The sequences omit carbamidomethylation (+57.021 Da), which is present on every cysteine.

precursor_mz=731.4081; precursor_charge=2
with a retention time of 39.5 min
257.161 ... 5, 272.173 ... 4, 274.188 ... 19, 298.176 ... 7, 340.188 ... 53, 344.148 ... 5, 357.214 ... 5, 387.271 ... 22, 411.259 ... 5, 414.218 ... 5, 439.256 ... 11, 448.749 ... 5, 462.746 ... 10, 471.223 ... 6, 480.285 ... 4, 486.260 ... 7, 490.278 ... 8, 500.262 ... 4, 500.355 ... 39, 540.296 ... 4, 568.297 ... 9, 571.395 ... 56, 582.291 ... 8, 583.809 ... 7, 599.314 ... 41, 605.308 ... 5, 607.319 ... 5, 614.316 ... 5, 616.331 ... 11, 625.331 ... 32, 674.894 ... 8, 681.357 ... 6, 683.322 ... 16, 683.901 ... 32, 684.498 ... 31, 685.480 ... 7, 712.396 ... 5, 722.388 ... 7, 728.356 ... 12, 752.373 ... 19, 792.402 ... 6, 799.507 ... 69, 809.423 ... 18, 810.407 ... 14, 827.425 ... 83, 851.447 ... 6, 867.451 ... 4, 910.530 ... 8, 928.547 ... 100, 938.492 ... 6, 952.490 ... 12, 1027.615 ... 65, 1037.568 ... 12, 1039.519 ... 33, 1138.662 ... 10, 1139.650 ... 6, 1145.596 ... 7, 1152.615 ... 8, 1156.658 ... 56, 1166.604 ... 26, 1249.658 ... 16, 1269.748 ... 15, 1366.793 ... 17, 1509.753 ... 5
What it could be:
1. LVPLSTVFDAFPR [0.90]
PTMs: none
Chemical formula: C70H108N16O18
Monoisotopic mass: 1460.8028 Da
Precursor error: -0.8 ppm
Bonds covered: 9 of 12
Ion assignments: 272.173 = y2+; 490.278 = y4+; 568.297 = y10-NH3++; 605.308 = y5+; 616.331 = y11-H2O++; 625.331 = y11++; 752.373 = y6+; 851.447 = y7+; 952.490 = y8+; 1039.519 = y9+; 1152.615 = y10+; 1249.658 = y11+
Probably co-isolated: DLKEQGGVPLEVEDLALLVR/3 at m/z 731.74, with 274.188 = y2+; 357.214 = b3+; 387.271 = y3+; 486.260 = b4+; 500.355 = y4+; 571.395 = y5+; 614.316 = b5+; 728.356 = b7+; 799.507 = y7+; 827.425 = b8+; 928.547 = y8+; 1027.615 = y9+; 1037.568 = b10+; 1156.658 = y10+; 1166.604 = b11+; 1269.748 = y11+; 1366.793 = y12+; 1509.753 = b14+

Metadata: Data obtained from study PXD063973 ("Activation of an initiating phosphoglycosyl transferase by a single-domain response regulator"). The material is from Myxococcus xanthus DK 1622. Recorded for this sample: strain: DK1622 background; material: cells. Digestion was done with trypsin. Mass spectrometer: Orbitrap Exploris 480. Fragmentation method: HCD.